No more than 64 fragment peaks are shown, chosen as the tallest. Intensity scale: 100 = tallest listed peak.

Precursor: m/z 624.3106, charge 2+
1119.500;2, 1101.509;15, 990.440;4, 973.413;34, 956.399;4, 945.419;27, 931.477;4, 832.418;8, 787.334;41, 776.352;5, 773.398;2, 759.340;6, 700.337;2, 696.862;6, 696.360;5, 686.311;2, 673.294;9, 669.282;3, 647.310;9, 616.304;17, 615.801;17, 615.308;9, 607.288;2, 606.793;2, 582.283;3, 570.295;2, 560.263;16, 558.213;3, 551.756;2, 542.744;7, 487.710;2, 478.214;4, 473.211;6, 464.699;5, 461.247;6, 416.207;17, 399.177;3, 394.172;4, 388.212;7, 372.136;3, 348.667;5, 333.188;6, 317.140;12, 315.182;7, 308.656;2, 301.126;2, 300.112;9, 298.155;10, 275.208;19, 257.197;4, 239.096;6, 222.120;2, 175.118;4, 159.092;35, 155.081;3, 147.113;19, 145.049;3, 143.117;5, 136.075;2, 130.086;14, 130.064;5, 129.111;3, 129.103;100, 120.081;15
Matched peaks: 147.113 -> y1, 275.208 -> y2, 832.418 -> y6, 931.477 -> y7, 317.140 -> b2, 416.207 -> b3, 673.294 -> b5, 787.334 -> b6, 394.172 -> b6++, 973.413 -> b7, 1101.509 -> b8, 129.103 -> y1-H2O, 130.086 -> y1-NH3, 257.197 -> y2-H2O, 300.112 -> b2-NH3, 399.177 -> b3-NH3, 542.744 -> b8-NH3++, 388.212 -> a3, 759.340 -> a6, 945.419 -> a7, 615.308 -> precursor-H2O++, 615.801 -> precursor-NH3++, 315.182 -> int WK, 372.136 -> int PC(cam)N, 558.213 -> int PC(cam)NW, 686.311 -> int PC(cam)NWK, 159.092 -> immonium W, 616.304 -> precursor-NH3++ 13C
Suggested sequence: C(cam)RVPC(cam)NWKK
Probability: 0.99
Next best: -
Elemental formula: C53H86N18O13S2
Error: +0.3 ppm
Cleavages seen: 6 of 8
Species: Homo sapiens
Neutral mass: 1246.607 Da

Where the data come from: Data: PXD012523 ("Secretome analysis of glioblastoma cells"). Source species: Homo sapiens. Conditions of this sample: strain: LN308 glioblastoma cell line; material: conditioned medium (secretome); medium: serum-free DMEM; extract: ethanol-precipitated proteins, tryptic digest. Digestion: trypsin. Spectra were acquired by HCD fragmentation; the instrument was Q Exactive.